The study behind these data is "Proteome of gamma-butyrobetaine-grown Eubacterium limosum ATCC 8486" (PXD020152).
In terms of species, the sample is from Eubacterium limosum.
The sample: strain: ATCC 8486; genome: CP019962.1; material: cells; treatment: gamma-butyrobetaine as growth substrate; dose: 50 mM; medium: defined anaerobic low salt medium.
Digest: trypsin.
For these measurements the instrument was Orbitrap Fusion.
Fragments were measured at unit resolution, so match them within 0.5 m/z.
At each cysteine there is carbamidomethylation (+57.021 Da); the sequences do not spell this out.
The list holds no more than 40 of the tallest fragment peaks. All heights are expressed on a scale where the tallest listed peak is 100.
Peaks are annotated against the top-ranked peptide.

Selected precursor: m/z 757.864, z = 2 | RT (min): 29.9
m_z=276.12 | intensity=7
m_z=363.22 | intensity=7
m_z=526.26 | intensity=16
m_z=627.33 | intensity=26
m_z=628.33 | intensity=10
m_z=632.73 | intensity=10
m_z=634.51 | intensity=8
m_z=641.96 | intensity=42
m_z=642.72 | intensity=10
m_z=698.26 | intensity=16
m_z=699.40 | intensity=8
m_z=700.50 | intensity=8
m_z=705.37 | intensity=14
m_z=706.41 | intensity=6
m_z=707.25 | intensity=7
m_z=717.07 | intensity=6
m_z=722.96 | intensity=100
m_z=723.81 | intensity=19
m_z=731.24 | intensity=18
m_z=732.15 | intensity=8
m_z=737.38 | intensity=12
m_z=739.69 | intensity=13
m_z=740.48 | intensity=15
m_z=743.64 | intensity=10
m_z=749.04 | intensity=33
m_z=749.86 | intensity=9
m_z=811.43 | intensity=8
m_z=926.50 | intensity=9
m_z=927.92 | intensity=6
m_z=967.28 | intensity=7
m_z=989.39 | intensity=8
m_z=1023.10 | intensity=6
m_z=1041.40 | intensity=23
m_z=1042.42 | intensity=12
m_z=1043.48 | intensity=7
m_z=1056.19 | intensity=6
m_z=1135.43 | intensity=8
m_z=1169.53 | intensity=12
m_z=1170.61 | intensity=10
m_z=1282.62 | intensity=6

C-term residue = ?
It is arginine (R).

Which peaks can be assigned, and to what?
276.12 [y2 +TR], 363.22 [y3 +S], 526.26 [y4 +Y], 627.33 [y5 +T], 698.26 [y6 +A], 811.43 [y7 +L], 926.50 [y8 +D], 1041.40 [y9 +D], 1169.53 [y10 +Q], 1282.62 [y11 +L], 641.96 [y11^2], 707.25 [y12^2 +M], 989.39 [b9], 1135.43 [b10-NH3], 749.04 [precursor-H2O^2], 628.33 [y5 isotope], 699.40 [y6 isotope], 1042.42 [y9 isotope], 1170.61 [y10 isotope]

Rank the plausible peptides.
TMLQDDLATYSTR
Confidence in the match: near certain

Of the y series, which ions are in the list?
y2, y3, y4, y5, y6, y7, y8, y9, y10, y11 and y12.

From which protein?
Cyclic-di-AMP phosphodiesterase (B2M23_03060, A0AAC9QRZ0), residues 532 to 544.